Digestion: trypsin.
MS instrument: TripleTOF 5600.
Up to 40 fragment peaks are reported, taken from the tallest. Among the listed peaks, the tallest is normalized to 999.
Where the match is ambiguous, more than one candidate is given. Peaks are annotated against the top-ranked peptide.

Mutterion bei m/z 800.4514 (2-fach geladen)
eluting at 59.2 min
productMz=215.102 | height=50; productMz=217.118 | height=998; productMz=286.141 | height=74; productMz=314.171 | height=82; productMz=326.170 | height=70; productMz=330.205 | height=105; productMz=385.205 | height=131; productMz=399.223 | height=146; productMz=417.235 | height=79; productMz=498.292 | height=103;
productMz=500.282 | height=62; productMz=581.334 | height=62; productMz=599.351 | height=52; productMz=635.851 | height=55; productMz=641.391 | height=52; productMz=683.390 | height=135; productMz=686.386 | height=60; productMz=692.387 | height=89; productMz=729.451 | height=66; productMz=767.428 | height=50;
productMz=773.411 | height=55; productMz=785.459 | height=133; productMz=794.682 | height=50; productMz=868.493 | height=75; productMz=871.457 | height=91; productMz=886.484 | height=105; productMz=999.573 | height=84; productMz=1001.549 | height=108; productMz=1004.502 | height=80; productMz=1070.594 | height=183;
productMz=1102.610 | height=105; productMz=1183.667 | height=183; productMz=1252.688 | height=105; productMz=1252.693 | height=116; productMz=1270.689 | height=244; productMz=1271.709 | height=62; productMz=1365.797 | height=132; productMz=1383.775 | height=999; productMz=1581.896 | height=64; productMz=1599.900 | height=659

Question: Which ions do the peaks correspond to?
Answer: 217.118 -> y2 +PT, 330.205 -> y3 +L, 417.235 -> y4 +S, 729.451 -> y7 +KAL, 1001.549 -> y10 +GSQ, 1102.610 -> y11 +T, 215.102 -> b2 +VD, 314.171 -> b3 +V, 385.205 -> b4 +A, 498.292 -> b5 +L, 599.351 -> b6 +T, 871.457 -> b9 +GSQ, 500.282 -> b10^2 +K, 1070.594 -> b11 +A, 1183.667 -> b12 +L, 1270.689 -> b13 +S, 635.851 -> b13^2, 1383.775 -> b14 +L, 692.387 -> b14^2, 399.223 -> y4-H2O, 581.334 -> b6-H2O, 1252.688 -> b13-H2O, 1365.797 -> b14-H2O, 683.390 -> b14-H2O^2, 1599.900 -> p, 286.141 -> int(DVA)

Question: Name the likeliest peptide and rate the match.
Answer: VDVALTGSQKALSLPT - secure

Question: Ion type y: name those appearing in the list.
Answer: y2, y3, y4, y7, y10 and y11.

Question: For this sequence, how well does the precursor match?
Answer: Referenced to the computed m/z of 800.4512, the error is +0.2 ppm.